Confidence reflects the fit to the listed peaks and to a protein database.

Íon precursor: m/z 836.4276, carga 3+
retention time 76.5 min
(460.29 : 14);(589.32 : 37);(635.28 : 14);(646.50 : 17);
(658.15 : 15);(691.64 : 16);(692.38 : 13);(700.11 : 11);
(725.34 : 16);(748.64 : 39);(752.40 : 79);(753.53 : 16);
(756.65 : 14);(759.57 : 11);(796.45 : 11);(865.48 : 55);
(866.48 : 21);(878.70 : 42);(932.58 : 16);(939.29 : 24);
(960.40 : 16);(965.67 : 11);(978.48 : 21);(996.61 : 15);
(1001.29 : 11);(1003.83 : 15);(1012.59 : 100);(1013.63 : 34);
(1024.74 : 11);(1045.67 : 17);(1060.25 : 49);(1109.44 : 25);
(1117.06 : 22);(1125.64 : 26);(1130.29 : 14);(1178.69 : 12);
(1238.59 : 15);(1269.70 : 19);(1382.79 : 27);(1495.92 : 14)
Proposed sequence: FTEEAFASLIC(cam)IIFIYEALEK (toss-up, 50%); alternatively FTEEAFASLIC(cam)IIFIYEAIEK (toss-up, 50%)
I/L variants: identical fragment masses.
Peak annotations for the leading candidate: y4 (460.29), y5 (589.32), b11^2+ (635.28), y11^2+ (700.11), b6 (725.34), b13^2+ (748.64), y6 (752.40), y6 13C (753.53), y12^2+ (756.65), b7 (796.45), y7 (865.48), y7 13C (866.48), b15^2+ (878.70), b16^2+ (960.40), y16^2+ (965.67), b9-H2O (978.48), b9 (996.61), y17^2+ (1001.29), y8 (1012.59), y8 13C (1013.63), b17^2+ (1024.74), b18^2+ (1060.25), b10 (1109.44), b19^2+ (1117.06), y9 (1125.64), y19^2+ (1130.29), y10 (1238.59), b11 (1269.70), b12 (1382.79), b13 (1495.92)

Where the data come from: The study's record names Mus musculus and Rattus norvegicus. Sample conditions: material: brain membrane fraction; treatment: affinity purification with anti-TAFA2; method: Orbitrap Elite, CID top10. The peptides result from digestion with trypsin. The peptide ions were fragmented by CID. Fragments were measured at unit resolution, so match them within 0.5 m/z.